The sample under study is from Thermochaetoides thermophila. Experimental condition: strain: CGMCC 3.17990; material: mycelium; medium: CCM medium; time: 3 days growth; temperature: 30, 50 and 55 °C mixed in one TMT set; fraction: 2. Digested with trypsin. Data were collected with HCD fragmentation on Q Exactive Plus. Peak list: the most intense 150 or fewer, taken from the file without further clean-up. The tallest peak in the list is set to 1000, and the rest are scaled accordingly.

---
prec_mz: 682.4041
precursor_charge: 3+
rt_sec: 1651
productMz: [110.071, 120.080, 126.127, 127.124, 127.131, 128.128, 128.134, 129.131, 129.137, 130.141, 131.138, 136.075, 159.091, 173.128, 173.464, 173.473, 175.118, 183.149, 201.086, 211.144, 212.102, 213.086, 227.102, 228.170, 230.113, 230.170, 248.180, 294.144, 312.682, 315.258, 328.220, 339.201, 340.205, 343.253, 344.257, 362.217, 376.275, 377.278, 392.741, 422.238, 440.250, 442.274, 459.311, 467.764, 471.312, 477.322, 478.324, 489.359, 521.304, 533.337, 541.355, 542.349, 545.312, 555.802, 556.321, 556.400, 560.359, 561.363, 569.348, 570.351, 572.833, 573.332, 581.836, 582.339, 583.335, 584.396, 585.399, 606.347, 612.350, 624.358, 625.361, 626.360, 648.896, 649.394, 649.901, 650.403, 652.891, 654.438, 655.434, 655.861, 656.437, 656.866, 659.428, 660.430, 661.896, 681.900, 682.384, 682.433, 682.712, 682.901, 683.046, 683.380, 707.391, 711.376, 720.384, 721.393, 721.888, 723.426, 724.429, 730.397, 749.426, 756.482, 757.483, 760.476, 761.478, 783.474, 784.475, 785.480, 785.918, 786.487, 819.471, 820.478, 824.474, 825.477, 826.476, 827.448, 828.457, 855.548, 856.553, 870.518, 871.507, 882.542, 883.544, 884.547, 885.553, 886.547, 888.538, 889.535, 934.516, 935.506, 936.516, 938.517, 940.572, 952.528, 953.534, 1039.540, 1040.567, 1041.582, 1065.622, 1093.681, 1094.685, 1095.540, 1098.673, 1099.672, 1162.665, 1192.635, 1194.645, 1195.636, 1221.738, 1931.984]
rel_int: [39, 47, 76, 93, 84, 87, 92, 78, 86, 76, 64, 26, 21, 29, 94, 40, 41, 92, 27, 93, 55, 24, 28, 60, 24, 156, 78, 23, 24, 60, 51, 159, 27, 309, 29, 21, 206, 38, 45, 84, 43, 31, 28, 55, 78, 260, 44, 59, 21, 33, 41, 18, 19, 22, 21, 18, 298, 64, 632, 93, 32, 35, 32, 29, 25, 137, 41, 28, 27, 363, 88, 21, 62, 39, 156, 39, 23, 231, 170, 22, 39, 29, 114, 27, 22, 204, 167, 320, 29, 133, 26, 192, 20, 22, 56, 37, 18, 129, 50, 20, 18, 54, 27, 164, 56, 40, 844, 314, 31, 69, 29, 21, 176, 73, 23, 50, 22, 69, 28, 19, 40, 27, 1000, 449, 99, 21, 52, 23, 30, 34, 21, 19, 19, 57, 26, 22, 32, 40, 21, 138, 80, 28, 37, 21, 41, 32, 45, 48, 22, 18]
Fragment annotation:
883.544 b6
784.475 b5
884.547 b6 13C
624.358 y3
785.480 b5 13C
343.253 b1
560.359 y3-CH4SO
477.322 y2
376.275 y1
824.474 y5
760.476 y5-CH4SO
339.201 int. PLQ
230.170 cleaved tag
1093.681 b8
584.396 b3
723.426 y4
659.428 y4-CH4SO
885.553 b6 13C2
127.124 reporter ion
211.144 int. PL
183.149 int. PL-CO
128.134 reporter ion
625.361 y3 13C
128.128 reporter ion
129.137 reporter ion
127.131 reporter ion
1094.685 b8 13C
129.131 reporter ion
471.312 b2
126.127 reporter ion
130.141 reporter ion
825.477 y5 13C
786.487 b5 13C2
855.548 a6
131.138 reporter ion
561.363 y3-CH4SO 13C
315.258 a1
952.528 y6
761.478 y5-CH4SO 13C
467.764 y6-H2O++
212.102 int. QT-H2O
756.482 a5
888.538 y6-CH4SO
724.429 y4 13C
478.324 y2 13C
440.250 int. PLQT
1162.665 y8
585.399 b3 13C
377.278 y1 13C
1098.673 y8-CH4SO
573.332 y8-H2O++ 13C
935.506 y6-NH3
581.836 y8++
572.833 y8-H2O++
934.516 y6-H2O
344.257 b1 13C
582.339 y8++ 13C
606.347 y3-H2O
856.553 a6 13C
459.311 y2-H2O
201.086 int. AE
340.205 int. PLQ 13C
757.483 a5 13C
660.430 y4-CH4SO 13C
953.534 y6 13C
230.113 int. QT
312.682 y3++
826.476 y5 13C2
889.535 y6-CH4SO 13C
1221.738 b9
626.360 y3 13C2
936.516 y6-NH3 13C
1099.672 y8-CH4SO 13C
362.217 y4++
1065.622 y7
556.400 a3
Hits:
* [+229.1629]-IQIAEVPLQTVM[+15.9949]TK[+229.1629]	high, 99%
Molecular formula: C86[13C]8H163N19[15N]2O26S
Theoretical neutral mass: 2044.2008 Da
Cleavages seen: 12 of 13
Protein: Prohibitin-like protein (CTHT_0006590, G0RYG3)
Protein positions: 128-141
Order not fixed by the main ion series: A4-E5